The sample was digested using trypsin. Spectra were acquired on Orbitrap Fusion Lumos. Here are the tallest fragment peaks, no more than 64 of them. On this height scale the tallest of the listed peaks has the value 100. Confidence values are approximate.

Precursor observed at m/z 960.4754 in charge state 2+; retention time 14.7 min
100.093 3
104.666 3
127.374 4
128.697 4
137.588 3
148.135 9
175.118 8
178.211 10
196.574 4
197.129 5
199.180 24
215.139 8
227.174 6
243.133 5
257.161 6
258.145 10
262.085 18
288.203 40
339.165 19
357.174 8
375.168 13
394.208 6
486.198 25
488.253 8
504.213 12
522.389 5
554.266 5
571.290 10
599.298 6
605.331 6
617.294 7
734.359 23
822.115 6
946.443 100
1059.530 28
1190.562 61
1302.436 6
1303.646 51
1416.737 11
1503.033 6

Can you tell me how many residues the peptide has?
Peptide length = 16 residues.

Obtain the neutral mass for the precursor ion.
The expression (m/z − 1.00728) × 2 evaluates to 1918.936 Da.

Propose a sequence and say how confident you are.
ELNM[Oxidation]IIMLPDETTDLR (99%)

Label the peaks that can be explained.
175.12 is y1+, 199.18 is internal II-CO, 215.14 is a2+, 227.17 is internal II, 243.13 is b2+, 262.09 is internal NM[Oxidation], 288.20 is y2+, 339.17 is b3-H2O+, 357.17 is b3+, 375.17 is internal LNM[Oxidation], 486.20 is b4-H2O+, 488.25 is internal LNM[Oxidation]I, 504.21 is b4+, 605.33 is y5+, 617.29 is b5+, 734.36 is y6+, 946.44 is y8+, 1059.53 is y9+, 1190.56 is y10+, 1303.65 is y11+, 1416.74 is y12+

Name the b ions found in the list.
b2, b3, b4 and b5.

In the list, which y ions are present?
y1, y2, y5, y6, y8, y9, y10, y11 and y12.

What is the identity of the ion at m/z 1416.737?
That peak, m/z 1416.737, is y12+: the last 12 residues (IIMLPDETTDLR), charge 1+.

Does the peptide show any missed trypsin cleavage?
Zero missed sites.